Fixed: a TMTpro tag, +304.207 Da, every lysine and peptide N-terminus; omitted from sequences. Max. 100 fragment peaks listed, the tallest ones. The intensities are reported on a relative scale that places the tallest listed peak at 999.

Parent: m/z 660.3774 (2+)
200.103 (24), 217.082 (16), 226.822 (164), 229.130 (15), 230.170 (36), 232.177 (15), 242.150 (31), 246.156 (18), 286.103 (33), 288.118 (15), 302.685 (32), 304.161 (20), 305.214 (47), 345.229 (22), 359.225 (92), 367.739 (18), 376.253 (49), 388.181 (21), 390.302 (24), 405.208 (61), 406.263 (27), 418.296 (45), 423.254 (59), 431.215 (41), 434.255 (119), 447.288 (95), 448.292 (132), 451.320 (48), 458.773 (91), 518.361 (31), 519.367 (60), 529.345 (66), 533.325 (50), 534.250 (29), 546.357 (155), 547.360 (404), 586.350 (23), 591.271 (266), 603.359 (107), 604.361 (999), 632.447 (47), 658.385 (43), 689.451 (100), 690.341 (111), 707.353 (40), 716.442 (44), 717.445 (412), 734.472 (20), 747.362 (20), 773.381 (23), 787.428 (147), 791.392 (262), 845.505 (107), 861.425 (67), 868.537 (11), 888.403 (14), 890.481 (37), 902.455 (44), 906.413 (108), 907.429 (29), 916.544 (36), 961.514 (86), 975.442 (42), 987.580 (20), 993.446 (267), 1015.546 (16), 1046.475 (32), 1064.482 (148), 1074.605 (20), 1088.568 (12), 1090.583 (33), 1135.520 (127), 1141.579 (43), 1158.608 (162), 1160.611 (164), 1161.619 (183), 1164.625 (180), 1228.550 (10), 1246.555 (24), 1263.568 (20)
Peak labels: 246.156 y2+, 529.345 y5+, 658.385 y6+, 787.428 y7+, 902.455 y8+, 418.296 b1+, 533.325 b2+, 890.481 b5+, 961.514 b6+, 1074.605 b7+, 229.130 y2-NH3+, 390.302 a1+, 305.214 cleaved tag
Proposed peptide: IDEEVALAR [very likely, 90%]
Molecular formula: C51[13C]7H99N13[15N]2O19
Calculated monoisotopic mass: 1318.7417 Da
Cleavages seen: 7 of 8
Organism: Bdellovibrio bacteriovorus
Measured neutral mass: 1318.740 Da
Looks chimeric with: ELGIQAASDTVGETER [z=3] - 304.161 y2+, 405.208 y3+, 534.250 y4+, 591.271 y5+, 604.361 b3+, 690.341 y6+, 717.445 b4+, 791.392 y7+, 845.505 b5+, 906.413 y8+, 916.544 b6+, 987.580 b7+, 993.446 y9+, 1064.482 y10+, 1135.520 y11+

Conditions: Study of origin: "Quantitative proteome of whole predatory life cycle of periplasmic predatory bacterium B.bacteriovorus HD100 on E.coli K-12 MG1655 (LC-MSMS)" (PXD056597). The sample originates from Bdellovibrio bacteriovorus HD100. The protease used was trypsin. The instrument was Orbitrap Fusion Lumos.